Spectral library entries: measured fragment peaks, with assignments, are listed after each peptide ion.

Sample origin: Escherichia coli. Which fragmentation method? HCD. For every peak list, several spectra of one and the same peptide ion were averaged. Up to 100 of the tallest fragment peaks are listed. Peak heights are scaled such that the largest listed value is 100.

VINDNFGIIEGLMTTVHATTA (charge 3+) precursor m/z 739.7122
157.133/11 160.079/13 169.133/13 173.092/14 [y2-H2O] 173.128/13 [TV-CO internal] 175.119/27
183.149/16 185.165/100 [a2] 187.071/20 [EG internal] 191.102/57 [y2] 197.128/14 199.180/13
201.123/16 [TV internal] 203.102/11 [TT internal] 209.103/46 [HA internal] 211.144/11 213.160/43 [b2] 215.139/25 [IE-CO internal]
217.136/11 228.134/13 [IN internal] 237.135/14 [VH internal] 243.134/41 [IE internal] 262.119/15 [NF internal] 263.141/44
268.165/10 308.171/14 [VHA internal] 310.151/14 [HAT internal] 319.140/11 [NFG internal] 334.178/21 338.182/16 [TVH internal]
344.120/18 [NDN internal] 352.188/51 432.225/10 [NFGI internal] 439.230/22 [TTVH internal] 442.228/10 [b4] 482.234/18 [y5-H2O]
491.189/18 [NDNF internal] 492.257/12 500.246/77 [y5] 511.264/12 514.159/9 531.183/12
548.212/11 556.273/13 [b5] 570.271/17 588.348/12 593.305/18 599.319/24 [y6]
616.271/11 623.300/10 627.243/13 633.299/10 641.304/26 644.266/25
658.322/11 686.311/15 [b6-NH3] 694.350/14 700.364/30 [y7] 703.339/21 [b6] 712.364/12
715.346/9 717.389/20 724.345/12 725.335/10 726.309/17 742.353/24 [b7-H2O]
743.335/55 [b7-NH3] 757.352/22 760.362/48 [b7] 765.392/14 783.404/17 [y8-H2O] 801.410/79 [y8]
811.411/22 825.395/13 828.428/16 838.416/9 839.399/17 845.451/16 [a8]
855.438/12 [b8-H2O] 856.420/68 [b8-NH3] 873.447/60 [b8] 894.455/10 912.462/15 914.441/21 [y9-H2O]
932.450/65 [y9] 940.464/11 969.503/15 [b9-NH3] 986.529/16 [b9] 995.516/12 1041.506/11
1045.538/13 [y10] 1084.545/14 [y11-H2O] 1102.556/34 [y11] 1152.613/19 1154.594/12 1155.577/17 [b11-NH3]
1172.597/25 [b11] 1213.593/13 [y12-H2O] 1231.597/21 [y12] 1344.681/10 [y13]
Match probability: 99%

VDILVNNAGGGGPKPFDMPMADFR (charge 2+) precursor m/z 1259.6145
175.119/14 [y1] 213.160/4 [LV internal] 215.103/5 [b2] 227.176/4 [IL internal] 229.118/3 [DI internal] 300.192/4 [a3]
322.187/100 [y2] 328.187/42 [b3] 342.203/8 [DIL internal] 413.276/7 [a4] 427.255/6 437.214/6 [y3]
441.271/25 [b4] 508.253/4 [y4] 540.339/6 [b5] 736.345/37 [y6] 753.364/3 839.462/4 [b8]
867.385/75 [y7] 875.907/4 [y17++] 932.929/5 [y18++] 982.413/7 [y8] 989.951/10 [y19++] 1039.484/8 [y20++]
1096.026/5 [y21++] 1152.570/11 [y22++] 1226.532/50 [y10] 1250.616/4 [p-H2O++] 1251.108/12 [p-NH3++] 1451.678/9 [y12]
1508.703/6 [y13] 1565.724/6 [y14] 1622.743/5 [y15] 1651.841/16 [b17] 1679.769/16 [y16] 1750.807/7 [y17]
1782.873/3 [b18] 1864.849/5 [y18] 1978.902/12 [y19] 2197.052/8 [b22]
Match probability: 99%

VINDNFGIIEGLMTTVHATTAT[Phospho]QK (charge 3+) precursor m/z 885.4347
185.165/100 [a2] 186.124/14 199.180/4 213.160/36 [b2] 214.118/10 228.134/9 [IN internal]
234.123/4 [NF-CO internal] 235.118/7 243.134/8 [IE internal] 257.161/7 [y2-H2O] 258.145/13 [y2-NH3] 262.119/9 [NF internal]
275.171/12 [y2] 276.156/5 284.196/7 [GII internal] 318.181/7 [FGI internal] 319.140/11 [NFG internal] 327.093/6
327.202/13 [b3] 343.161/7 [IND internal] 344.120/19 [NDN internal] 358.208/15 [y3-H3PO4] 361.186/5 377.145/5 [DNF internal]
385.244/6 417.140/5 429.245/12 [y4-H3PO4] 432.224/5 [NFGI internal] 434.167/7 [DNFG internal] 442.230/10 [b4]
446.166/4 470.261/6 472.277/26 474.162/4 491.188/13 [NDNF internal] 494.224/7
511.250/6 514.157/8 530.294/10 [y5-H3PO4] 531.184/10 532.226/4 539.246/8 [b5-NH3]
547.251/5 548.209/6 556.273/6 [b5] 585.360/5 616.273/6 627.240/7
631.341/15 [y6-H3PO4] 636.323/6 [y12-H3PO4++] 644.266/12 658.316/6 686.314/5 [b6-NH3] 687.894/4
702.377/18 [y7-H3PO4] 703.339/5 [b6] 721.376/16 [y14-H3PO4++] 729.311/6 [y6] 736.422/15 743.335/6 [b7-NH3]
757.351/6 770.363/4 [y14++] 776.893/8 785.899/16 [y15-H3PO4++] 800.352/9 [y7] 821.425/4
827.985/6 833.433/6 836.479/10 839.437/35 [y8-H3PO4] 842.439/26 [y16-H3PO4++] 856.421/5 [b8-NH3]
891.426/8 [y16++] 898.982/5 [y17-H3PO4++] 918.487/5 927.493/18 [y18-H3PO4++] 937.413/17 [y8] 938.505/12 [y9-H3PO4]
976.481/5 [y18++] 996.584/10 1001.026/6 [y19-H3PO4++] 1036.480/6 [y9] 1039.555/16 [y10-H3PO4] 1109.667/8
1137.527/8 [y10] 1140.601/29 [y11-H3PO4] 1164.568/4 1172.582/6 [b11] 1238.579/13 [y11] 1253.628/5
1271.642/27 [y12-H3PO4] 1296.625/5 1369.618/10 [y12] 1384.727/6 [y13-H3PO4] 1441.746/24 [y14-H3PO4] 1539.728/9 [y14]
1552.785/6 1553.779/7 1570.792/18 [y15-H3PO4] 1683.874/14 [y16-H3PO4]
Match probability: 95%